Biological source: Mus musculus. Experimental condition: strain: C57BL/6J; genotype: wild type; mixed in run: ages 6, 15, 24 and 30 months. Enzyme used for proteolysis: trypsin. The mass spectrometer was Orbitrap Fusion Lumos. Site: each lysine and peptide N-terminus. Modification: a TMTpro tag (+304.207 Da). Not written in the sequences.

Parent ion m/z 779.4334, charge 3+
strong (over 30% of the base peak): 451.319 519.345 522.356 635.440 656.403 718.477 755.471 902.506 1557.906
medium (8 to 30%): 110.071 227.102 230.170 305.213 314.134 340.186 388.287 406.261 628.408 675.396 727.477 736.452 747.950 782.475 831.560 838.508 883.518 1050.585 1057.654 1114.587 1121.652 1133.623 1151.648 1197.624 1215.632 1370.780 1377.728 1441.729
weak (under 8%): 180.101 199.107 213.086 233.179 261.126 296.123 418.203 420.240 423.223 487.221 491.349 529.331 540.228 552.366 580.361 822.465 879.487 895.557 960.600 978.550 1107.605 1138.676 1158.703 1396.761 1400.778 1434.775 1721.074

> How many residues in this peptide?
15 residues in total.

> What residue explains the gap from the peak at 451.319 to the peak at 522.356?
Subtraction gives 71.037, which matches the residue mass of alanine (A) (71.037).

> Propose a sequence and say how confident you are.
TIHVM(ox)PDTPEIM(ox)LAK
Est. probability: 99%

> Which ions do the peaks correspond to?
H immonium 110.071
int. TP 199.107
int. PD 213.086
int. PE 227.102
int. IM(ox) 261.126
int. PDT-18 296.123
intact tag 305.213
int. PDT 314.134
int. PEI 340.186
b1 406.261
y1 451.319
int. PEIM(ox) 487.221
a2 491.349
b2 519.345
y2 522.356
int. PDTPE 540.228
a3 628.408
y3 635.440
b3 656.403
y4-64 718.477
a4 727.477
b4 755.471
y4 782.475
y5-64 831.560
b5-64 838.508
y5 895.557
b5 902.506
y6-64 960.600
b7-64 1050.585
y7-64 1057.654
b7 1114.587
y7 1121.652
y8-64 1158.703
b8-18 1197.624
b8 1215.632
y10-64 1370.780
b10-64 1377.728
y10 1434.775
b10 1441.729

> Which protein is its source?
Nebulin (Neb, A0A571BF58), residues 3700 to 3714.

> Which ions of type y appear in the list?
y1, y2, y3, y4, y5, y7 and y10.

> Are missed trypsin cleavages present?
Missed cleavages: none.

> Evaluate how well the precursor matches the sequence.
Calculated m/z: 779.4332; error: +0.3 ppm.